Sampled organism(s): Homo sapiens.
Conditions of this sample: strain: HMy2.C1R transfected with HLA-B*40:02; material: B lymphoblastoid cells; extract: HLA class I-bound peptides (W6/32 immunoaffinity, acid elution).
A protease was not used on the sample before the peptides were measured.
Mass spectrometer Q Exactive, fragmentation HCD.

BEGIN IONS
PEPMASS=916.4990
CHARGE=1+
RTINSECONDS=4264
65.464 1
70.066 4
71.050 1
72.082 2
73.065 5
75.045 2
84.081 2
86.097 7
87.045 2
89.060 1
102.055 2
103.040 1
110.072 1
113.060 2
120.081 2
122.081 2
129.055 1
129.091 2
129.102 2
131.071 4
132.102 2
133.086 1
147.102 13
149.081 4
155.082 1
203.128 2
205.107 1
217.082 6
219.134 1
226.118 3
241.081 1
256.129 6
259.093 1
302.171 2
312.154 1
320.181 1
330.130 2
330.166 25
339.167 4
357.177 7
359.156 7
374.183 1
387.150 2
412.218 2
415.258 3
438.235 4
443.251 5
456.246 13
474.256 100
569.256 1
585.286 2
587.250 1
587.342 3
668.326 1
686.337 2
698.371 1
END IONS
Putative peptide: SELIPGTTV (95%)
Modifications: none | Formula: C40H69N9O15 | Calculated mass: 915.4913 Da | Mass error: +0.4 ppm | Share of listed intensity explained: 68% | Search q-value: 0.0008 | Species: Homo sapiens
Matched peaks: y2+ 219.134, y3+ 320.181, y5+ 474.256, y6+ 587.342, b2+ 217.082, b3+ 330.166, b4+ 443.251, b7+ 698.371, y5-H2O+ 456.246, a3+ 302.171, a4+ 415.258, internal PG 155.082, internal PGT 256.129, internal PGTT 357.177, P immonium 70.066, V immonium 72.082, L/I immonium 86.097, E immonium 102.055